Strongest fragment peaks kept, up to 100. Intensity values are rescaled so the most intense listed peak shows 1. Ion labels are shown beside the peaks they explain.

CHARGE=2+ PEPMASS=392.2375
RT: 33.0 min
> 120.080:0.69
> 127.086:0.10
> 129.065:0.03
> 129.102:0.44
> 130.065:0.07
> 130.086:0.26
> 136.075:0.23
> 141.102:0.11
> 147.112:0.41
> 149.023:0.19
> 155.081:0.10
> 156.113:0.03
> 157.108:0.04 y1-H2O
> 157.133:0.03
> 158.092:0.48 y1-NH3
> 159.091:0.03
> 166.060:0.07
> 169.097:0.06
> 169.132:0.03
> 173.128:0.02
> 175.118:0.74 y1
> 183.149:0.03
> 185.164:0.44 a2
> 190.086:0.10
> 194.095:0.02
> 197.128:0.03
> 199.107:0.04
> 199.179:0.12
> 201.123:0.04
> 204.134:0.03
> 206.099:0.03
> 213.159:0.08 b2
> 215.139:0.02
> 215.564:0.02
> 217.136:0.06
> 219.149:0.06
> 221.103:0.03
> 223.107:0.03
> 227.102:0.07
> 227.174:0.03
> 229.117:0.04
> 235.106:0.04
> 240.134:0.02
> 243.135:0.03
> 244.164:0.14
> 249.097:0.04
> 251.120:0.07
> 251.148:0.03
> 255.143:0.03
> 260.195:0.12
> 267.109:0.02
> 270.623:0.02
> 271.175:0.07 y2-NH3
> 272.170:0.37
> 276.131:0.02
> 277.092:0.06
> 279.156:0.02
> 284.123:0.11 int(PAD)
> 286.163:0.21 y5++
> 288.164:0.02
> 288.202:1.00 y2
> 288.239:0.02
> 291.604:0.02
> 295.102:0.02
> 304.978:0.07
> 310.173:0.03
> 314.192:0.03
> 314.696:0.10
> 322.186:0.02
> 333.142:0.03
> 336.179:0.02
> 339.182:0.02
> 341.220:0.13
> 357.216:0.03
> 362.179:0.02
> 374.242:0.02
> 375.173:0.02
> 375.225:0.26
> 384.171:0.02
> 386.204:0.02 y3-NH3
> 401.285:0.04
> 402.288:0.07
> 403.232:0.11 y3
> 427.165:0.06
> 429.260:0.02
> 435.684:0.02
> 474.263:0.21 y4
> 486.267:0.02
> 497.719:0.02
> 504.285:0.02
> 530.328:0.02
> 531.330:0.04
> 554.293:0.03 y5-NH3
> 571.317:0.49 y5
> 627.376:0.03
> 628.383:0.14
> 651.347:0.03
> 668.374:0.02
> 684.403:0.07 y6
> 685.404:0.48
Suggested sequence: VLPADIR, 0.99
Chemical formula: C35H62N10O10; Calculated mass: 782.4650 Da; Error: -5.9 ppm; Explained intensity: 38%; Protein match: tRNA pseudouridine(38/39) synthase (Pus3, Q9JI38); Residues: 168-174; Taxon: Mus musculus; Order not shown by the fragments: none

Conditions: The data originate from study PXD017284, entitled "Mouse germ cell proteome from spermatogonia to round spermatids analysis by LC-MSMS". The sample was prepared from Mus musculus. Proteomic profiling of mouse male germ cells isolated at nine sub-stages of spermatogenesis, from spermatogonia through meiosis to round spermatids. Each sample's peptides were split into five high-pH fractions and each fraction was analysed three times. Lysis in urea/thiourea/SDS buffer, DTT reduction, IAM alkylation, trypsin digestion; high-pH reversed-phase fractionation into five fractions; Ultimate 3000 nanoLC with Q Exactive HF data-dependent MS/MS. Sample details: material: male germ cells; fraction: fraction 2. The enzyme used for digestion was trypsin. Mass spectrometer Q Exactive HF, fragmentation HCD.